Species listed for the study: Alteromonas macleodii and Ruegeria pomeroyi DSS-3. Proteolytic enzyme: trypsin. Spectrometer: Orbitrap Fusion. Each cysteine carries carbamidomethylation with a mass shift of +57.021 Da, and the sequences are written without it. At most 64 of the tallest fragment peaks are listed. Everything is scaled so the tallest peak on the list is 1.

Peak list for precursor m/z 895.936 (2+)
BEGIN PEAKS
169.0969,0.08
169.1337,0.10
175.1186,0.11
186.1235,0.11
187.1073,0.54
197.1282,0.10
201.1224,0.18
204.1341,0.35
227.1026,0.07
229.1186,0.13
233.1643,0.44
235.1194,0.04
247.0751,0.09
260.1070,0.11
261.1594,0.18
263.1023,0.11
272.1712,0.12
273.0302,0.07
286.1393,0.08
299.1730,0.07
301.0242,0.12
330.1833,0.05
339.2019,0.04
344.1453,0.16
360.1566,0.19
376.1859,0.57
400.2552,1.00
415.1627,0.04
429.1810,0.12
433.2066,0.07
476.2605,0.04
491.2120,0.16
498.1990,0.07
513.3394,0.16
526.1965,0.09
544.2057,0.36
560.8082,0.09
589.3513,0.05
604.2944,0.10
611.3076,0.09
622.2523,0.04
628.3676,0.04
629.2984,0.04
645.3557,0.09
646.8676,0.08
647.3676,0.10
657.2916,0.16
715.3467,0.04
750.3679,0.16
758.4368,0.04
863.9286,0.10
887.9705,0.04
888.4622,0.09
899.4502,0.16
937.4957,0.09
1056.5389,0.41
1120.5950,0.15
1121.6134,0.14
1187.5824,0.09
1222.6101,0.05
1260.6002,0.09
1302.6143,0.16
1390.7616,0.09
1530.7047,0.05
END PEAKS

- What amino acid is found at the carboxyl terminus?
  Lysine, symbol K.

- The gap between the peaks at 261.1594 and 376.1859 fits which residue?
  The gap equals 115.0265 and corresponds to aspartate (D), which has a residue mass of 115.0269.

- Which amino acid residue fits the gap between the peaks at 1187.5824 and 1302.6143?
  A residue mass of 115.0269, that of aspartate (D), matches the observed gap of 115.0319.

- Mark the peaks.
  204.1341	y2 +GK
400.2552	y4 +PV
513.3394	y5 +I
628.3676	y6 +D
1056.5389	y10
1187.5824	y11 +M
1302.6143	y12 +D
1530.7047	y14 +DI
261.1594	b2 +IF
376.1859	b3 +D
604.2944	b5 +ID
186.1235	y2-H2O
187.1073	y2-NH3
233.1643	a2
169.0969	int(PA)
169.1337	int(PV-CO)
197.1282	int(PV)
201.1224	int(DI-CO)
229.1186	int(DI)
247.0751	int(DM)
263.1023	int(FD)
344.1453	int(DID)
360.1566	int(IDM)
415.1627	int(DMPA)
429.1810	int(PAME)
491.2120	int(FDID)
544.2057	int(PAMED)
657.2916	int(PAMEDI)

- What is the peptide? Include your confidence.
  {"IFDIDMPAMEDIPVGK": "99%"}

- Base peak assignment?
  m/z 400.2552 = y4; the last 4 residues (PVGK), charge 1+.

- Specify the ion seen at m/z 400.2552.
  The ion observed at m/z 400.2552 is y4. It represents the last 4 residues (PVGK), charge 1+.

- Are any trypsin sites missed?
  No.